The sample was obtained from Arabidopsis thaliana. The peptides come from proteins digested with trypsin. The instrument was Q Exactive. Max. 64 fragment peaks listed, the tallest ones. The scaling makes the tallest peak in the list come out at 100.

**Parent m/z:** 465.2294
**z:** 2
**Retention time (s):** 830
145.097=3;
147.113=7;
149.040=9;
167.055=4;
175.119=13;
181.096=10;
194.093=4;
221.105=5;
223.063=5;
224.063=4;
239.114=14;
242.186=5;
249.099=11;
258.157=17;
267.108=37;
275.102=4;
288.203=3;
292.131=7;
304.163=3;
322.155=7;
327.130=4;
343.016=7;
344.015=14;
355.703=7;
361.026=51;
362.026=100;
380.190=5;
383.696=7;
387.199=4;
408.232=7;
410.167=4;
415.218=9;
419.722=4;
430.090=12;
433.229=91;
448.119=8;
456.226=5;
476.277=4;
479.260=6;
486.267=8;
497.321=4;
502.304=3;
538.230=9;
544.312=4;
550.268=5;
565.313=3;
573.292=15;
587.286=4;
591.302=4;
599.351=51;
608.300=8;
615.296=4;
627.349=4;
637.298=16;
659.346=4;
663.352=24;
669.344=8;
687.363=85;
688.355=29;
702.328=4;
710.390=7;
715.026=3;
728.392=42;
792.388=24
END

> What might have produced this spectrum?
HELVEM(ox)R
Est. probability: 99%
Alternative assignments: none

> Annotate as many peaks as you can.
- y1, 175.119
- y2, 322.155
- y4, 550.268
- y5, 663.352
- y6, 792.388
- b2, 267.108
- b3, 380.190
- b4, 479.260
- b5, 608.300
- y2-CH4SO, 258.157
- y3-CH4SO, 387.199
- y4-CH4SO, 486.267
- y5-CH4SO, 599.351
- y6-CH4SO, 728.392
- b2-H2O, 249.099
- a2, 239.114
- p-CH4SO²⁺, 433.229
- p-H2O²⁺, 456.226

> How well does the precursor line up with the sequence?
A theoretical m/z of 465.2291 puts the error at +0.6 ppm.

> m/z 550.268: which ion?
The ion observed at m/z 550.268 is y4. It represents the last 4 residues (VEMR), charge 1+.

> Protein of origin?
Clathrin heavy chain 1 (CHC1, Q0WNJ6), residues 1516 to 1522; the same sequence is also encoded elsewhere (other genes: 3).

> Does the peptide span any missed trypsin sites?
Count: 0.